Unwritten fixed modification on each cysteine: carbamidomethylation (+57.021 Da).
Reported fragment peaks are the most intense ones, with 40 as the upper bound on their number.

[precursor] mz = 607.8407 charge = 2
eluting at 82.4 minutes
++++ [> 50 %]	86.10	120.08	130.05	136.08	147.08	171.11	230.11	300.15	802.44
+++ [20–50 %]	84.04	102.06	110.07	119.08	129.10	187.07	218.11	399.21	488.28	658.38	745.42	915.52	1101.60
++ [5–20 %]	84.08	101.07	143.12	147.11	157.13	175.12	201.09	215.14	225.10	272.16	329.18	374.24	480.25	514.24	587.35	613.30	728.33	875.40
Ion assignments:
immonium E-H2O: 84.04
immonium K-NH3: 84.08
immonium L/I: 86.10
immonium E: 102.06
y1-H2O: 129.10
a2: 143.12
y1: 147.11
b2: 171.11
internal-GE: 187.07
a3: 272.16
b3: 300.15
internal-LGSA: 329.18
y3: 374.24
y4: 488.28
y5: 587.35
y6: 658.38
y7: 745.42
y8: 802.44
y9: 915.52
Likeliest peptide: LGELGSAVNNLK (99%)
PTMs: none; Formula: C52H91N15O18; Theoretical neutral mass: 1213.6667 Da; Mass error: +0.2 ppm; Share of listed intensity explained: 54%; Backbone bonds with an ion: 9 of 11; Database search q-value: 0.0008; Neutral mass: 1213.667 Da; Specificity: one end was not made by the enzyme

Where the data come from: enzyme=trypsin. Data were collected on Q Exactive Plus.